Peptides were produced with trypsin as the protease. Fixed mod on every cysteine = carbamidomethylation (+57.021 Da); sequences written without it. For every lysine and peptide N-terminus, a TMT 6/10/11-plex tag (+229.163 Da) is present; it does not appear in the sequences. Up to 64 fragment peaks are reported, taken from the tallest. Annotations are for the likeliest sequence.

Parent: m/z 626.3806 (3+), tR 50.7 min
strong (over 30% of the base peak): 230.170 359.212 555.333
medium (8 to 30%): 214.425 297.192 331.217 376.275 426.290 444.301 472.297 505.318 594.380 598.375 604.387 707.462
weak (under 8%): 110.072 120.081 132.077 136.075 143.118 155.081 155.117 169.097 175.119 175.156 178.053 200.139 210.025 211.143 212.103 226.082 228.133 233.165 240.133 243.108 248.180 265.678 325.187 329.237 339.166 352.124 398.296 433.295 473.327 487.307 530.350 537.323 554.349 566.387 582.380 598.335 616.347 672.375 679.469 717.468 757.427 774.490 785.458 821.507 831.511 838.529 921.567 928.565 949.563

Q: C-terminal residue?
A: That is lysine (K).

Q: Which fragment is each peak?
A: int(PGG) 212.103 | int(GGI) 228.133 | cleaved tag 230.170 | int(PGGI) 325.187 | y1 376.275 | a2 398.296 | b2 426.290 | y2-H2O 487.307 | y2 505.318 | a4 566.387 | b4 594.380 | y3 604.387 | a5 679.469 | b5 707.462 | y4 717.468 | y5 774.490 | b6 821.507 | y6 831.511 | a7 921.567 | y7 928.565 | b7 949.563

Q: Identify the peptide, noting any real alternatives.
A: PVPALNQPGGIVEK 0.99

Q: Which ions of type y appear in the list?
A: y1, y2, y3, y4, y5, y6 and y7.

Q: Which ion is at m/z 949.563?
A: Ion b7 is the peak at m/z 949.563: the first 7 residues (PVPALNQ), charge 1+.

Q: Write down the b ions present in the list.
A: b2, b4, b5, b6 and b7.